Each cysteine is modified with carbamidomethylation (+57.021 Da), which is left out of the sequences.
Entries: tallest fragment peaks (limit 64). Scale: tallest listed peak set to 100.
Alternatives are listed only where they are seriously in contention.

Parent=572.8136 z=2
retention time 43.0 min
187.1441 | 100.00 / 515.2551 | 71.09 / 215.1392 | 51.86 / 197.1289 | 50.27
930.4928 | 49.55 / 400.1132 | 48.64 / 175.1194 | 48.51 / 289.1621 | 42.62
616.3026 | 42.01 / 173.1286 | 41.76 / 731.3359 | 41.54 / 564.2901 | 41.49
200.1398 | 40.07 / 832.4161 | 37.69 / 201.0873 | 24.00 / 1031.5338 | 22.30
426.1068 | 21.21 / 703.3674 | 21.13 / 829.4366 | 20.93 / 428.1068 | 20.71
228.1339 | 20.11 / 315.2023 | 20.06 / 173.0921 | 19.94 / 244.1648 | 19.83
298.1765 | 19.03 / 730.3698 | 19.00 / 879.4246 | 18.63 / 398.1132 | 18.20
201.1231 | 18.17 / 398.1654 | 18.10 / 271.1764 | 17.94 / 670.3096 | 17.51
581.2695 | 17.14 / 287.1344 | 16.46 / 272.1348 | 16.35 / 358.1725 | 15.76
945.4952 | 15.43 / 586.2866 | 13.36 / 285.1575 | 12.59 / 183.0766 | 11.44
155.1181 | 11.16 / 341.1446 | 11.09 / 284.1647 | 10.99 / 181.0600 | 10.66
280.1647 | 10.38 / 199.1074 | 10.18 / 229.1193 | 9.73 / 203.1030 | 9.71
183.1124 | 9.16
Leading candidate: ITTVENTAAKP
Match probability: 0.99
Modifications: none | Calculated monoisotopic mass: 1143.6136 Da | Precursor mass error: -0.8 ppm | Matched intensity: 33% | Backbone bonds with an ion: 6 of 10 | Source protein: Biopolymer transporter ExbD (PA2982, Q9HZM2) | Position in protein: 136-146
Fragment matches: {"a2": 187.1441, "b2-H2O": 197.1289, "b2": 215.1392, "y2": 244.1648, "AAK internal": 271.1764, "NTA internal": 287.1344, "b3-H2O": 298.1765, "y3": 315.2023, "NTAA internal": 358.1725, "y7": 730.3698, "y8": 829.4366, "y9": 930.4928, "y10": 1031.5338}

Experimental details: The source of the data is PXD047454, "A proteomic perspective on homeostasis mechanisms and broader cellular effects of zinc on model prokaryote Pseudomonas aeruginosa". Origin (species): Pseudomonas aeruginosa PAO1. Proteomic study of how zinc availability affects Pseudomonas aeruginosa, comparing cultures grown in M9 minimal medium with or without 14.2 µM added Zn2+. Strain MPAO1 and a cntM knockout unable to make the zinc-complexing metabolite pseudopaline were used, with biological triplicates analysed by both DDA and DIA. Experimental condition: material: cells; medium: M9 minimal medium; time: 16 h (mid-log phase). The proteins were cleaved with trypsin. Source instrument: Q Exactive.